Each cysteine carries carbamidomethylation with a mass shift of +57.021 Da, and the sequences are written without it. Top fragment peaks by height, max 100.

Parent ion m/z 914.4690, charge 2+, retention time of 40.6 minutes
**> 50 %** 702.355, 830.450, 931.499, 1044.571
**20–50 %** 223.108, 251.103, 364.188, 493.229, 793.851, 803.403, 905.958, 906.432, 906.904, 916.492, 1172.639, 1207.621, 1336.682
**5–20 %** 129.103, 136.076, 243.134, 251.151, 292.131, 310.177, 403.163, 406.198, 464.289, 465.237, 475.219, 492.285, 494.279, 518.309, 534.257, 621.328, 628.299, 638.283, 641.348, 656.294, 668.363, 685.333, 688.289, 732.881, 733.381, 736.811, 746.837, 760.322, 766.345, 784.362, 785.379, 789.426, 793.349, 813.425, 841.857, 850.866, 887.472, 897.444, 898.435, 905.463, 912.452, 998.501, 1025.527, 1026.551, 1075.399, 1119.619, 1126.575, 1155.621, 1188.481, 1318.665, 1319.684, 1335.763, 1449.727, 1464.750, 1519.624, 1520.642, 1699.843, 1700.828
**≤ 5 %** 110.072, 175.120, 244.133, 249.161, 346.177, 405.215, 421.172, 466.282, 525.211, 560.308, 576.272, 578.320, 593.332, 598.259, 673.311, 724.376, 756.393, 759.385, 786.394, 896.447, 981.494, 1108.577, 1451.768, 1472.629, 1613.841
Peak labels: none
Suggested sequence: unidentified

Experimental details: Organism: Homo sapiens. Fragmentation type: HCD.